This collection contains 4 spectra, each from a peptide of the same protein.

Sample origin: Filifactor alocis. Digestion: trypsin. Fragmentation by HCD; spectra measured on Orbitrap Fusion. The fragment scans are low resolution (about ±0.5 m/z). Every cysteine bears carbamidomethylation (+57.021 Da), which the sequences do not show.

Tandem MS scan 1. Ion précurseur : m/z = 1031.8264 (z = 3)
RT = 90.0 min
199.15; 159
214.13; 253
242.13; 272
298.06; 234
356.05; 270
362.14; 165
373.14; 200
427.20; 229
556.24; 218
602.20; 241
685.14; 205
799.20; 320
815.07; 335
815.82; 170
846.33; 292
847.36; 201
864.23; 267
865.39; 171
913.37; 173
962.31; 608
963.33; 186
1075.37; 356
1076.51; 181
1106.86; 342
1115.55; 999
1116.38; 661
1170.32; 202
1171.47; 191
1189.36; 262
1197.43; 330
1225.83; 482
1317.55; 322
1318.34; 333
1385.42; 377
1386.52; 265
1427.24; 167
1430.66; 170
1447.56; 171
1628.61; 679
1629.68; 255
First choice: QLMAEAGYPDGQGFPTIELLYNTNEGHK
Est. probability: 99%
Fragment ions: 685.14: y6; 799.20: y7; 962.31: y8; 1075.37: y9; 1317.55: y11; 1430.66: y12; 1628.61: y14; 815.07: y14²⁺; 1115.55: y20²⁺; 1197.43: y21²⁺; 1225.83: y22²⁺; 242.13: b2; 373.14: b3; 864.23: b8; 1318.34: b13; 356.05: b3-NH3; 846.33: b8-H2O; 1447.56: b14-H2O; 847.36: b8-H2O 13C; 865.39: b8 13C; 963.33: y8 13C; 1076.51: y9 13C; 1629.68: y14 13C

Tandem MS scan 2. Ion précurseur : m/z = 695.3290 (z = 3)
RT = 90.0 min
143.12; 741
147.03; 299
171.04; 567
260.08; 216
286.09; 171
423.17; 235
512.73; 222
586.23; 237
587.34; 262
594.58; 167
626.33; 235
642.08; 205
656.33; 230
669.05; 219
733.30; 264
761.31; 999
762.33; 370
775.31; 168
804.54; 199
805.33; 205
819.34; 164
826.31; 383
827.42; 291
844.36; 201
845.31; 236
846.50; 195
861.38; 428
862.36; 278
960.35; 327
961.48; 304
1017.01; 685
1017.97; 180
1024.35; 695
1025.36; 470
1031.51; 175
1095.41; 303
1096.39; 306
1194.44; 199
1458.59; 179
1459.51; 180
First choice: AVDPATAAEYAYQM[+15.9949]YYLK
Est. probability: 99%
Fragment ions: 147.03: y1; 260.08: y2; 423.17: y3; 586.23: y4; 733.30: y5; 861.38: y6; 1024.35: y7; 512.73: y7²⁺; 1095.41: y8; 1458.59: y11; 171.04: b2; 286.09: b3; 626.33: b7; 826.31: b9; 844.36: y6-NH3; 960.35: b17-H2O²⁺; 143.12: a2; 862.36: y6 13C; 1025.36: y7 13C; 1459.51: y11 13C

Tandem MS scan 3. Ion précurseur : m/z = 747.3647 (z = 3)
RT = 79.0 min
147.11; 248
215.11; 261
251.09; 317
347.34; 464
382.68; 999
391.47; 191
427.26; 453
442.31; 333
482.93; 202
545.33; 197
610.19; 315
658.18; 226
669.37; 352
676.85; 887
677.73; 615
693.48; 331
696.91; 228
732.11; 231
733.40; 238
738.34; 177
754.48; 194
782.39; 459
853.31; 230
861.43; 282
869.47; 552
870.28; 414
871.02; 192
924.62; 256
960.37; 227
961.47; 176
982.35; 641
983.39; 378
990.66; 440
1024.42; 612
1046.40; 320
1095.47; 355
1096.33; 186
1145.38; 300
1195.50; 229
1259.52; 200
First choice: RAVDPATAAEYAYQM[+15.9949]YYLK
Est. probability: 99%
Fragment ions: 147.11: y1; 733.40: y5; 861.43: y6; 1024.42: y7; 1095.47: y8; 442.31: b4; 610.19: b6; 782.39: b8; 853.31: b9; 427.26: b9²⁺; 982.35: b10; 1145.38: b11; 754.48: b14²⁺; 990.66: b17²⁺; 482.93: b10-H2O²⁺; 983.39: b10 13C; 1096.33: y8 13C

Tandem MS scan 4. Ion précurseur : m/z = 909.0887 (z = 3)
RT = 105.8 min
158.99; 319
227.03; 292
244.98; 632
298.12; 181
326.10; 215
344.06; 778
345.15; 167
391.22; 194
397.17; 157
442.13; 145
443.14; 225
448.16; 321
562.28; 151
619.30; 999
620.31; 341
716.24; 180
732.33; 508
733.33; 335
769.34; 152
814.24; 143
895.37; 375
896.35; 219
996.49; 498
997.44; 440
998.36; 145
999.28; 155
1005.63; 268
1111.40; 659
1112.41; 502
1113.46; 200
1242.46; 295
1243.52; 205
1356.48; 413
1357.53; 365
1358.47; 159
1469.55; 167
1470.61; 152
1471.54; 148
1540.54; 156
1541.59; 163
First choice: EDVVSADPEGWALNMDTYIGNGPFK
Est. probability: 99%
Fragment ions: 391.22: y3; 448.16: y4; 562.28: y5; 619.30: y6; 732.33: y7; 895.37: y8; 996.49: y9; 1111.40: y10; 1242.46: y11; 1356.48: y12; 1469.55: y13; 1540.54: y14; 1005.63: y18²⁺; 244.98: b2; 344.06: b3; 443.14: b4; 716.24: b7; 999.28: b10; 227.03: b2-H2O; 326.10: b3-H2O; 158.99: imm(W); 620.31: y6 13C; 896.35: y8 13C; 1112.41: y10 13C; 1243.52: y11 13C; 1357.53: y12 13C; 1470.61: y13 13C; 1541.59: y14 13C

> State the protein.
ABC transporter, substrate-binding protein, family 5 (HMPREF0389_00804, D6GQ29).

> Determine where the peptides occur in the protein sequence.
RAVDPATAAEYAYQMYYLK (123-141), AVDPATAAEYAYQMYYLK (124-141), EDVVSADPEGWALNMDTYIGNGPFK (191-215), QLMAEAGYPDGQGFPTIELLYNTNEGHK (374-401).

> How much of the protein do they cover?
The covered part amounts to 72 of 543 residues (13%).